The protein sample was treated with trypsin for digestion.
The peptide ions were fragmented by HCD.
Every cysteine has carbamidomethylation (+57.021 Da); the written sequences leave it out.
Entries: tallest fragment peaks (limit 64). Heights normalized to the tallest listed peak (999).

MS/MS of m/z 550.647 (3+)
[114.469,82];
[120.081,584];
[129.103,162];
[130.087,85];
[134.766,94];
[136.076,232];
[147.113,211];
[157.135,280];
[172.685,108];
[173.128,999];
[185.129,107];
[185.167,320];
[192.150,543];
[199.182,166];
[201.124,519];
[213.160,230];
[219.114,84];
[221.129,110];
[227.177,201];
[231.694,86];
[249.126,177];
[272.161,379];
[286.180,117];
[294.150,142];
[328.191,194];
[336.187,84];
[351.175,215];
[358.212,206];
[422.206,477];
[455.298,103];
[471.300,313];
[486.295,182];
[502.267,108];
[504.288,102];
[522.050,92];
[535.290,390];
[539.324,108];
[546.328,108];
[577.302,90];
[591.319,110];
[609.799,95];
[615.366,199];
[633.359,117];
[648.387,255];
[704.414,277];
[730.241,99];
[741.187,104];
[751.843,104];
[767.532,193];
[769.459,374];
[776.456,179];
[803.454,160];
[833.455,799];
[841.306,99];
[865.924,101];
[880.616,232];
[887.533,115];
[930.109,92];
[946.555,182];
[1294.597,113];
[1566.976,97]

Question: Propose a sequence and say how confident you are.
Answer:
- SLAITFAIGGALLAGM[Oxidation]K: near certain, 99%

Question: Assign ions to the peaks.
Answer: 120.081: imm. F, 129.103: y_1-H2O, 130.087: y_1-NH3, 147.113: y_1, 157.135: internal LA-CO, 173.128: a_2, 185.129: internal LA, 199.182: internal LL-CO, 201.124: b_2, 219.114: internal FA, 221.129: internal TF-CO, 227.177: internal LL, 249.126: internal TF, 272.161: b_3, 294.150: y_2, 351.175: y_3, 358.212: y_4-CH4SO, 422.206: y_4, 486.295: b_5, 535.290: y_5, 633.359: b_6, 648.387: y_6, 769.459: y_9-CH4SO, 833.455: y_9, 946.555: y_10

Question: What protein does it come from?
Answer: Protein SCO1 homolog, mitochondrial (SCO1, O75880), residues 97 to 113.

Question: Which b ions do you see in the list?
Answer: b2, b3, b5 and b6.

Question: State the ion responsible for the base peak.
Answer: It is a_2 at m/z 173.128: the first 2 residues (SL), charge 1+, minus CO.

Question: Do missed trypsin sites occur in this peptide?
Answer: No, none.